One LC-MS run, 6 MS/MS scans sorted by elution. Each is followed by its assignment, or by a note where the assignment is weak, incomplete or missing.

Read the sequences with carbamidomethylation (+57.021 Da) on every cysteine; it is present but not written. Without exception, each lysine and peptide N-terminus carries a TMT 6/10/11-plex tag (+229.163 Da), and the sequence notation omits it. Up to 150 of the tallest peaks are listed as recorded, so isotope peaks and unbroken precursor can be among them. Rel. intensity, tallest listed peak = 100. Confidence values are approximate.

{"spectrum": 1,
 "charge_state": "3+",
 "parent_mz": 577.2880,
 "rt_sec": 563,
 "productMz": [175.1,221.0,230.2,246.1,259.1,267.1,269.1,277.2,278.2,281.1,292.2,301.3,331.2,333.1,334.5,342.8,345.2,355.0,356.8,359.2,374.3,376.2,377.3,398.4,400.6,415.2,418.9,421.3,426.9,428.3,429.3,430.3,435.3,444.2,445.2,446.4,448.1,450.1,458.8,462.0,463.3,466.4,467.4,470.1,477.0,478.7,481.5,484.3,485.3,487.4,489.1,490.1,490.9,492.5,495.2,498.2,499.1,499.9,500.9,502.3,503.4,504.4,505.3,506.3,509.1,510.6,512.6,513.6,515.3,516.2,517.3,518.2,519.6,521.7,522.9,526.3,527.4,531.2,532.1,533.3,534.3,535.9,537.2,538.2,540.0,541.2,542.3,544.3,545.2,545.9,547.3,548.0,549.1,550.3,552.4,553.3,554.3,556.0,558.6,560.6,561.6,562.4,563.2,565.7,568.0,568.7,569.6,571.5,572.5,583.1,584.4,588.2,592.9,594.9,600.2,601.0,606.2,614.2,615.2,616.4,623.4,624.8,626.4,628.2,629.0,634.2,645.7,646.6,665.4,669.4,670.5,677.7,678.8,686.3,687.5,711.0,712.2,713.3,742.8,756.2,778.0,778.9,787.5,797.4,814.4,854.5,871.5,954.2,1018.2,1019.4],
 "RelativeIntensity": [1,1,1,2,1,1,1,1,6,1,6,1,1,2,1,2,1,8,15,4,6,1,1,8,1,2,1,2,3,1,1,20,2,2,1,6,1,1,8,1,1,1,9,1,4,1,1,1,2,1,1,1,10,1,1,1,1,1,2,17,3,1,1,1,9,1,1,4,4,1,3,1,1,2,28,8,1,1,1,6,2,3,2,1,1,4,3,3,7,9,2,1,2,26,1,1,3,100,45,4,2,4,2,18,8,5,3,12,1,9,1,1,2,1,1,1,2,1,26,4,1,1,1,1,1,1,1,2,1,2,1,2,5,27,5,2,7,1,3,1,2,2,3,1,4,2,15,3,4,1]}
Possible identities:
#1 ESHEM[Oxidation]GQALQQAR (99%)
Mods: oxidation on M5
Chemical formula: C67[13C]4H117N22[15N]O25S
Error: +0.3 ppm
Matched intensity: 40%
Backbone bonds with an ion: 10 of 12
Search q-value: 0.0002
Taxon: Homo sapiens
Peak annotations: 356.8 b4^2; 359.2 b1; 374.3 y3; 430.3 b5^2; 458.8 b6^2; 502.3 y4; 503.4 y4 iso1; 522.9 b7^2; 558.6 b8^2; 565.7 y10-NH3^2 or y10-H2O^2; 571.5 prec-H2O^3; 583.1 b3; 615.2 y5; 616.4 y5 iso1; 678.8 b10^2; 686.3 y6 or y12^2; 712.2 b4; 713.3 b4 iso1; 742.8 b11^2; 814.4 y7; 871.5 y8

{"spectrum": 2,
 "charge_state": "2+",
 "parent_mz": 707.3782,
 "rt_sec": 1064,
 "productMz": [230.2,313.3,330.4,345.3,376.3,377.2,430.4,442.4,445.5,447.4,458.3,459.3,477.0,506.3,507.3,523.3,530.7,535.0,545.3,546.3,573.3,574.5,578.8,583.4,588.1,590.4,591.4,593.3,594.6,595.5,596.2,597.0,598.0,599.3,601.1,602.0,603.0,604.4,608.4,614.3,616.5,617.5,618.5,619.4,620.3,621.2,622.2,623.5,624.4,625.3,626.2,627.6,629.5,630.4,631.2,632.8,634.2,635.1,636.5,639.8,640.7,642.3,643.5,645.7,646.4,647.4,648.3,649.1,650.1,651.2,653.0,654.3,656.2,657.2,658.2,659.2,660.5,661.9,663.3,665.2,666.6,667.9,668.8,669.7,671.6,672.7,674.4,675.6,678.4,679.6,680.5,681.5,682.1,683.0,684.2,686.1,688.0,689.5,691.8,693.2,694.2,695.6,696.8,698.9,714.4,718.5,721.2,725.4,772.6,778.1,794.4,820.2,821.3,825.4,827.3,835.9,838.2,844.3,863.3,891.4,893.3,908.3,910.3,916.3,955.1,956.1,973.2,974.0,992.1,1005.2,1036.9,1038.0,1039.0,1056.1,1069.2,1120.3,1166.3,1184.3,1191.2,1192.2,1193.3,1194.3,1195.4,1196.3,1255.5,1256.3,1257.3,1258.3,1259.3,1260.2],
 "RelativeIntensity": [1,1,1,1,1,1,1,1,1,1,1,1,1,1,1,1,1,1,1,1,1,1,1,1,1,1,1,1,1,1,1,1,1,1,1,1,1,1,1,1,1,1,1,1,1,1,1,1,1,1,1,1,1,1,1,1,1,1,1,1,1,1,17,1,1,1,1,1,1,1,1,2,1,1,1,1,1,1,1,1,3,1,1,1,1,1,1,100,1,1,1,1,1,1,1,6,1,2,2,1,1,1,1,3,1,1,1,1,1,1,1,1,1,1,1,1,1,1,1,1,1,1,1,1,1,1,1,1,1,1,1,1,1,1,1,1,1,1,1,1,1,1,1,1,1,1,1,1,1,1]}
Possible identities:
#1 M[Oxidation]ESQGIM[Oxidation]K (60%)
Peak annotations: no assignments

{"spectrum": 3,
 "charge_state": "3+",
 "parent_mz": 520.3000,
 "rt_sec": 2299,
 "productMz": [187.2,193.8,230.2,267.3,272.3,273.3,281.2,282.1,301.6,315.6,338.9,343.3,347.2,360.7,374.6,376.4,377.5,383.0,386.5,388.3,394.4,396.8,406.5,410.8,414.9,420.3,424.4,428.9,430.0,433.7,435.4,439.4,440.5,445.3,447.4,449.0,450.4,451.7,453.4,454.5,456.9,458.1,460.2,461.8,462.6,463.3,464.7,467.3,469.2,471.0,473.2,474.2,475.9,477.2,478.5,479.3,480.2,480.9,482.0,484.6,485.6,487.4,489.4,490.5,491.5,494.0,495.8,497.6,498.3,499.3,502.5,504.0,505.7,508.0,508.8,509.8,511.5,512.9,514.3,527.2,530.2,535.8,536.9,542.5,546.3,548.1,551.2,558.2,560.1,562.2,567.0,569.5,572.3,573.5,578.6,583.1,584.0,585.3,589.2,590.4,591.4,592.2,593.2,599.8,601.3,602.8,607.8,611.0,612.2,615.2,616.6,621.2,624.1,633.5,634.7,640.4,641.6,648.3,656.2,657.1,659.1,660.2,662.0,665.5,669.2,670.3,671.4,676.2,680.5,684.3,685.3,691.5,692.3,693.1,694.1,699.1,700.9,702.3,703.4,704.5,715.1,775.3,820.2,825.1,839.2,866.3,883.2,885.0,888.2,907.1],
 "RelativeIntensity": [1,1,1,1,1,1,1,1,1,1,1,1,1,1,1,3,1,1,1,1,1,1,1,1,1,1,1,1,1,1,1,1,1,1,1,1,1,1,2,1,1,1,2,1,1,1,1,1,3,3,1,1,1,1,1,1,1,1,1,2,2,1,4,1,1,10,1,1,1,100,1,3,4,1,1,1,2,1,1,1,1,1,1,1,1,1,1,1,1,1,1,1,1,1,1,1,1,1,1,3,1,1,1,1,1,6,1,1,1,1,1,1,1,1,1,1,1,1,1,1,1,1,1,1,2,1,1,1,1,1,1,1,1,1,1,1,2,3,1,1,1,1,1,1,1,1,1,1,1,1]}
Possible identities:
#1 RM[Oxidation]CYLTIK (90%)
Mods: oxidation on M2
Chemical formula: C63[13C]8H121N15[15N]2O17S2
Error: +0.3 ppm
Matched intensity: 6%
Backbone bonds with an ion: 3 of 7
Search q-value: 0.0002
Peak annotations: 376.4 y1; 377.5 y1 iso1; 489.4 y2; 490.5 y2 iso1; 590.4 y3; 591.4 y3 iso1

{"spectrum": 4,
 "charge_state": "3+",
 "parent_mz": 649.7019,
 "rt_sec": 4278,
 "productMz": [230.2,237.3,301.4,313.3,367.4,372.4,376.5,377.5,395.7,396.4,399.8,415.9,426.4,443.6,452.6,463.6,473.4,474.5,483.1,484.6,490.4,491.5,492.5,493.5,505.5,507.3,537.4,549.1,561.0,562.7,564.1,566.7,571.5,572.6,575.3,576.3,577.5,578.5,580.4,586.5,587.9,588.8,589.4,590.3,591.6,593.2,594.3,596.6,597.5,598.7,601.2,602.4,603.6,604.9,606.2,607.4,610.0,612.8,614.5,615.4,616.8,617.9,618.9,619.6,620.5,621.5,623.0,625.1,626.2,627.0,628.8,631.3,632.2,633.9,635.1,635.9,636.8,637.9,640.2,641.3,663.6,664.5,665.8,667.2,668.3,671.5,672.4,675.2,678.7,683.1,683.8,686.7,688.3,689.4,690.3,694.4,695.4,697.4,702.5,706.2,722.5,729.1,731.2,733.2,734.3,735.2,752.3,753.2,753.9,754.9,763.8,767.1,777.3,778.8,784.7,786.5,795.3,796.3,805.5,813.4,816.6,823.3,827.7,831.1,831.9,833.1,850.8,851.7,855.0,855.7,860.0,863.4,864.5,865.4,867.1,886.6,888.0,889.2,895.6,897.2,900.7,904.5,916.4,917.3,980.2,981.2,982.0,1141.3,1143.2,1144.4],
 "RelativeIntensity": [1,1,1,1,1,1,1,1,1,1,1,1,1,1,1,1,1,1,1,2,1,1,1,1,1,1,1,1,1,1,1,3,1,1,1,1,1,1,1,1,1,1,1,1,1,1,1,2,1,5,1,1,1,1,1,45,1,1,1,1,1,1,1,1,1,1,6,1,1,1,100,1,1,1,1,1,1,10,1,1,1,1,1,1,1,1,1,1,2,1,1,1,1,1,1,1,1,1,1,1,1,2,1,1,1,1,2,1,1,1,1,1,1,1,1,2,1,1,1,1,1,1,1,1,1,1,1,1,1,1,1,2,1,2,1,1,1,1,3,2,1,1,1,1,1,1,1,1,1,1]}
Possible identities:
#1 M[Oxidation]IFDVESM[Oxidation]KK (90%)
Mods: oxidation on M1 and oxidation on M8
Chemical formula: C78[13C]12H150N15[15N]3O24S2
Error: +0.7 ppm
Matched intensity: 19%
Backbone bonds with an ion: 1 of 9
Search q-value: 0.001
Taxon: Homo sapiens
Peak annotations: 607.4 b8^2

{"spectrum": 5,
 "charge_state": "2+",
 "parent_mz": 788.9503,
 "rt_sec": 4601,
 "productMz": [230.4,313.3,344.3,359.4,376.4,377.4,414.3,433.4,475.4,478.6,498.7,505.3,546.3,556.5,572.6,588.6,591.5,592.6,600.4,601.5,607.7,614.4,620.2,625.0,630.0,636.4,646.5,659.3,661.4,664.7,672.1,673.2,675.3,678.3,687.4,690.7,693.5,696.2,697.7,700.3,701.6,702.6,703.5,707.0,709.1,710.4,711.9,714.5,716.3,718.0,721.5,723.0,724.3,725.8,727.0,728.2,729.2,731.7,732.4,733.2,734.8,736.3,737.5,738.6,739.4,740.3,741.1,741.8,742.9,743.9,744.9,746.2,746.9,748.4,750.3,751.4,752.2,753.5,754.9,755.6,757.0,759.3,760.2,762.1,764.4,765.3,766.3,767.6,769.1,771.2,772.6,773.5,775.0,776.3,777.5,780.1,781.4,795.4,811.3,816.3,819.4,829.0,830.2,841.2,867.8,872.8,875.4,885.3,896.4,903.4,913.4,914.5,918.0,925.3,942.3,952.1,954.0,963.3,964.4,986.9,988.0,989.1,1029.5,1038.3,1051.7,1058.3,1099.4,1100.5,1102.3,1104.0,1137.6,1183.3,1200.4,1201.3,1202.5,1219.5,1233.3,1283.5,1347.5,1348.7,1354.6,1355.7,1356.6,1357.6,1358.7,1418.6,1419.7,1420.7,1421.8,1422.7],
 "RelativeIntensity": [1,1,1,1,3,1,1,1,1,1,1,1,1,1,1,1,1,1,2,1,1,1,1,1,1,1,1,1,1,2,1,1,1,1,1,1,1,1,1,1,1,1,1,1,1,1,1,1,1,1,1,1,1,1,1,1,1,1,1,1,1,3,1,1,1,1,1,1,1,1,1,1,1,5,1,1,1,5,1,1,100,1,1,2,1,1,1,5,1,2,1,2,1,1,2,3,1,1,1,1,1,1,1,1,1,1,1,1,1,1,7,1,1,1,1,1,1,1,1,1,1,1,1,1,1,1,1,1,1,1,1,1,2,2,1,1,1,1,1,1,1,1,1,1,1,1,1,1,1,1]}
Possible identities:
#1 M[Oxidation]TWPNNIVK (90%)
Mods: oxidation on M1
Chemical formula: C66[13C]8H119N15[15N]2O18S
Error: +0.7 ppm
Matched intensity: 6%
Backbone bonds with an ion: 2 of 8
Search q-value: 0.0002
Taxon: Homo sapiens
Peak annotations: 376.4 y1; 377.4 y1 iso1; 913.4 y6; 914.5 y6 iso1

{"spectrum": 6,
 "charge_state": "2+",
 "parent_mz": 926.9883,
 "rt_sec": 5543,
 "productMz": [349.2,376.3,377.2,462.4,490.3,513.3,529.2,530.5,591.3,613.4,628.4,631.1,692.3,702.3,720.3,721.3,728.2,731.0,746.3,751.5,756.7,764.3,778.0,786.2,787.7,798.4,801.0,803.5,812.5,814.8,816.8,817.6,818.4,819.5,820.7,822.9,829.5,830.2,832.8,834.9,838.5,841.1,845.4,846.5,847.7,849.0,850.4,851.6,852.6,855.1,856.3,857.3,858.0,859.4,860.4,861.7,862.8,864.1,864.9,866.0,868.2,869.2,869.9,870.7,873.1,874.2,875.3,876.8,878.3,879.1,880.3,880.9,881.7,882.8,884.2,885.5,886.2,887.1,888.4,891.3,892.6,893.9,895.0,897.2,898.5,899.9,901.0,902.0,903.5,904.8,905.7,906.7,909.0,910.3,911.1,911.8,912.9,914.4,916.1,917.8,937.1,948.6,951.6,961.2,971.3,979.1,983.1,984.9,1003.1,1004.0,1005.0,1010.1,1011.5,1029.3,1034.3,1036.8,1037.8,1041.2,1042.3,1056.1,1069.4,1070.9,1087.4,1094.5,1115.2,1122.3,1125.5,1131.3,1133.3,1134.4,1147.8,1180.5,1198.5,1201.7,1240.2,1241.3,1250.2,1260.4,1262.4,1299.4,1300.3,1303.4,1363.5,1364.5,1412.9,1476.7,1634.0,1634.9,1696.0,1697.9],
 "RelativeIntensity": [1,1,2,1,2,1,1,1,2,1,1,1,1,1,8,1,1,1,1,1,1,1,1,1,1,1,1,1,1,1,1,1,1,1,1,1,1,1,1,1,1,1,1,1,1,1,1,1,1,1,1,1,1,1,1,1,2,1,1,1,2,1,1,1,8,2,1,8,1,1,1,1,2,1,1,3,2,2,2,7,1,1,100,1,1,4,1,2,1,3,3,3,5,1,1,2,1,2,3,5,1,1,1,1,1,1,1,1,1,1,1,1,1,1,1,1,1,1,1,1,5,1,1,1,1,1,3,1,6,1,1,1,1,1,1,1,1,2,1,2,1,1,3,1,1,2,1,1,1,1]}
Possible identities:
#1 FITEPVSGAEM[Oxidation]GTLR (90%)
Mods: oxidation on M11
Chemical formula: C78[13C]4H134N19[15N]O26S
Error: +0.9 ppm
Matched intensity: 10%
Backbone bonds with an ion: 4 of 14
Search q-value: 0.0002
Taxon: Homo sapiens
Peak annotations: 377.2 b1; 490.3 b2; 720.3 b4; 721.3 b4 iso1; 917.8 prec-H2O^2; 1133.3 y11; 1134.4 y11 iso1; 1260.4 b10; 1363.5 y13; 1364.5 y13 iso1

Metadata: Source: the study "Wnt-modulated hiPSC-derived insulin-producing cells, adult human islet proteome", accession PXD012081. The sample was prepared from Homo sapiens. Conditions of this sample: run type: fraction series; material: hiPSC-derived pancreatic endocrine cells and adult pancreatic islets (mixed in TMT pool); extract: basic pH reversed-phase peptide fraction. The peptides result from digestion with trypsin. MS2 spectra: CID, acquired on Orbitrap Fusion. Fragments were measured at unit resolution, so match them within 0.5 m/z.